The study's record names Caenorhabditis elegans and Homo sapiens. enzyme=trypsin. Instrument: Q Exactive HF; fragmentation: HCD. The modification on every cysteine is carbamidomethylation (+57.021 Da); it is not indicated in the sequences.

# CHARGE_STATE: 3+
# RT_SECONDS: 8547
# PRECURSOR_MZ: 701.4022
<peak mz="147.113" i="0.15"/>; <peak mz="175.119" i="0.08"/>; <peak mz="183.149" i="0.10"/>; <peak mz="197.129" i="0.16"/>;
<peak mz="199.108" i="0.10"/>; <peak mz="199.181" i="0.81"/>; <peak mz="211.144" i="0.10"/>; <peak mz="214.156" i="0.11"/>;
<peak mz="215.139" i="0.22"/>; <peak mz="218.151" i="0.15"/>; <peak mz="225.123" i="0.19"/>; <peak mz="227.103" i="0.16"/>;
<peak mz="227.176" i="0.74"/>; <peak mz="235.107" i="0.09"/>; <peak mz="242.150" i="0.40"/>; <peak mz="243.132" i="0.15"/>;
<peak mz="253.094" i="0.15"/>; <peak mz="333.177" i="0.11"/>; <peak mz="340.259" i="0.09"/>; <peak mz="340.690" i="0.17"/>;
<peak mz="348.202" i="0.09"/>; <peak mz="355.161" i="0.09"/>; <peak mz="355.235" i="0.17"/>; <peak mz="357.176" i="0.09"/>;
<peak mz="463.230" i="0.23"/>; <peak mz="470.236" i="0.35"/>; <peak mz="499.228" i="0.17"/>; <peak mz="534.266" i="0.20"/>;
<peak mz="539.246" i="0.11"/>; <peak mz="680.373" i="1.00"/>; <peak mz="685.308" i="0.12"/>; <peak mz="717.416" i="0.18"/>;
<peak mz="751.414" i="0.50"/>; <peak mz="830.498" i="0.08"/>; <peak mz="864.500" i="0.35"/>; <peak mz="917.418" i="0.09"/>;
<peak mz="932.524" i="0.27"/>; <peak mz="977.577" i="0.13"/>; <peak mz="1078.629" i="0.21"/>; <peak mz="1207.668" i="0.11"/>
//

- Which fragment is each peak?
  y1 +K 147.113, y2 +A 218.151, y3 +D 333.177, y4 +H 470.236, y6 +PL 680.373, y6 2+ 340.690, y7 +A 751.414, y8 +L 864.500, y9 +L 977.577, y10 +T 1078.629, y11 +E 1207.668, b2 +LL 227.176, b3 +L 340.259, a2 199.181, internal-PL-CO 183.149, internal-TL-H2O 197.129, internal-PL 211.144, internal-LQ-CO 214.156, internal-TL 215.139, internal-LE-H2O 225.123, internal-LQ 242.150, internal-LE 243.132, internal-HD 253.094, internal-PLH 348.202, internal-LLQ 355.235, internal-LEN 357.176, internal-PLHD 463.230, internal-PLHDA 534.266

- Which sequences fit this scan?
  LLLQLENAETLLAPLHDAK [99%]

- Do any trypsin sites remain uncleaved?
  There are none.